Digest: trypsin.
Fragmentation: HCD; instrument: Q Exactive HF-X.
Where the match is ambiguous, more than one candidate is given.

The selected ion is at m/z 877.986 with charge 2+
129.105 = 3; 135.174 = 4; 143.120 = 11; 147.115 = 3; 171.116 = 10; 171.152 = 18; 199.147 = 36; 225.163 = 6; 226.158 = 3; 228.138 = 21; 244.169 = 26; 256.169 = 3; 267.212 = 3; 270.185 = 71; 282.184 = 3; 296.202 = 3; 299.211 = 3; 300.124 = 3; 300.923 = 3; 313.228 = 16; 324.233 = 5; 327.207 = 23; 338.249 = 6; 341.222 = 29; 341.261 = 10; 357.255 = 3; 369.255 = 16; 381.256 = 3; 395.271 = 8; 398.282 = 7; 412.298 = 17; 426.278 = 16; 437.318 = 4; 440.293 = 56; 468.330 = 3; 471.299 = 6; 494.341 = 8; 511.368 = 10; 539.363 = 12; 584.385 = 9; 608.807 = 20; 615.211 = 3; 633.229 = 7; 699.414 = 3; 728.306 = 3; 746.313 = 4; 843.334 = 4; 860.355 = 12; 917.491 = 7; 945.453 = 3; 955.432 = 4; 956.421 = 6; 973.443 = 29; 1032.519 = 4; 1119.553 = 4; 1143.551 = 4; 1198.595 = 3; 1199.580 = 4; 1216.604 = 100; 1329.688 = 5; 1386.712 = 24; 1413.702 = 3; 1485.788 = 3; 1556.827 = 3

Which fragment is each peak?
147.115 -> y1; 244.169 -> y2; 357.255 -> y3; 471.299 -> y4; 584.385 -> y5; 699.414 -> y6; 917.491 -> y8; 1032.519 -> y9; 1119.553 -> y10; 1216.604 -> y11; 608.807 -> y11^2; 1329.688 -> y12; 1386.712 -> y13; 1485.788 -> y14; 1556.827 -> y15; 199.147 -> b2; 270.185 -> b3; 369.255 -> b4; 426.278 -> b5; 539.363 -> b6; 129.105 -> y1-18; 226.158 -> y2-18; 1198.595 -> y11-18; 1199.580 -> y11-17; 171.152 -> a2; 341.261 -> a4; 398.282 -> a5; 511.368 -> a6; 143.120 -> internal VA-28; 171.116 -> internal VA; 228.138 -> internal LN; 300.124 -> internal PSD; 327.207 -> internal VAVG; 341.222 -> internal LNI; 633.229 -> internal PSDSMD

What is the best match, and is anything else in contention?
- VVAVGLPSDSMDLNIPK (99%)

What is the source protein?
Alcohol dehydrogenase (adhP, A0A2X0PXZ1, Brochothrix thermosphacta), residues 257 to 273; number of other genes with the same peptide: 1.

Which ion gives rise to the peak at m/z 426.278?
The peak at m/z 426.278 comes from b5, that is, the first 5 residues (VVAVG), charge 1+.